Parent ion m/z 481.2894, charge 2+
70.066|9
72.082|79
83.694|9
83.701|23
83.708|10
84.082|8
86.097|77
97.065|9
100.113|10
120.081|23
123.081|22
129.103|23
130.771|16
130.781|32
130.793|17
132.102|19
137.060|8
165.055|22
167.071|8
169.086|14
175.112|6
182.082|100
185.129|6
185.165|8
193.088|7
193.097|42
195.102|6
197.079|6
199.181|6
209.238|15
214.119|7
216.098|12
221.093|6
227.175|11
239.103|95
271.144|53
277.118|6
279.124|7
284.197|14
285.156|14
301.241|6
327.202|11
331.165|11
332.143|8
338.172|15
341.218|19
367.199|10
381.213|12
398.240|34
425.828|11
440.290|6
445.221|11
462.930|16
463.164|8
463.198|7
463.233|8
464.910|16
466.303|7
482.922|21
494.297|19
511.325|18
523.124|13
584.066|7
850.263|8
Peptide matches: {"VVQALIVGY": "low, 60%", "ILNVAIVGY": "very low, 30%"}
Another sequence also explains some of the peaks.
Neutral mass: 960.564 Da
Assignments for the leading candidate: [(72.08, "V immonium"), (86.10, "L/I immonium"), (182.08, "y1"), (221.09, "y2-H2O"), (239.10, "y2"), (327.20, "b3"), (338.17, "y3"), (381.21, "b4-NH3"), (398.24, "b4"), (494.30, "b5-NH3"), (511.33, "b5")]

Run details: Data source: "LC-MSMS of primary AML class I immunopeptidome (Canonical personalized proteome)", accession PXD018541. The sample was prepared from Homo sapiens. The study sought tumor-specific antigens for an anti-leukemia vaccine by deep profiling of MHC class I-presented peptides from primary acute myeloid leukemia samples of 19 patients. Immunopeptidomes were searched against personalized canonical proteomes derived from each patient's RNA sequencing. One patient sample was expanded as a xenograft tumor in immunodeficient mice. Prep note: protease digestion skipped. Data were collected on Q Exactive HF.